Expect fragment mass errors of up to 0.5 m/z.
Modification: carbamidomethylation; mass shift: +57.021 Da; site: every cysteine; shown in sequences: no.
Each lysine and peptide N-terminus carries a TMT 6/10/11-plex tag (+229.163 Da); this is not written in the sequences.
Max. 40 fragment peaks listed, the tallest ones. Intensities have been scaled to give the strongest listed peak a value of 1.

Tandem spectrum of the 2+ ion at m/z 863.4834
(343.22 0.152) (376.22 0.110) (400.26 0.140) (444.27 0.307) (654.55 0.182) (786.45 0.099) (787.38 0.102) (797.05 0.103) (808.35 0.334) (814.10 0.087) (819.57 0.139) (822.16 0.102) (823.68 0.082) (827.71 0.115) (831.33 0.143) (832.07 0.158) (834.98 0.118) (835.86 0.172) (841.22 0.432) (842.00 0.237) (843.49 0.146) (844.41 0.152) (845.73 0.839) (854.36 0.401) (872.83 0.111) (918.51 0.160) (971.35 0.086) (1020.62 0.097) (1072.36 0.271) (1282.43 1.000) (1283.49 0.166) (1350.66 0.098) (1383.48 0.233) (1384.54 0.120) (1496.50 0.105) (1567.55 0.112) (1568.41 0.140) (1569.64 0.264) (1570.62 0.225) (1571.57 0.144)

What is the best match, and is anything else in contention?
LTPITYSCNAK
Confidence: 0.99

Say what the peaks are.
376.22 y1 | 808.35 y5 | 971.35 y6 | 1072.36 y7 | 1282.43 y9 | 1383.48 y10 | 343.22 b1 | 444.27 b2 | 654.55 b4 | 918.51 b6 | 1350.66 b10 | 854.36 p-18^2 | 1283.49 y9+i | 1384.54 y10+i

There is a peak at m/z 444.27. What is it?
m/z: 444.27 | Ion: b2 | Description: the first 2 residues (LT), charge 1+

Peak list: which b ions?
b1, b2, b4, b6 and b10.

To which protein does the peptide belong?
tRNA acetyltransferase TAN1 (TAN1, P53072), residues 161 to 171.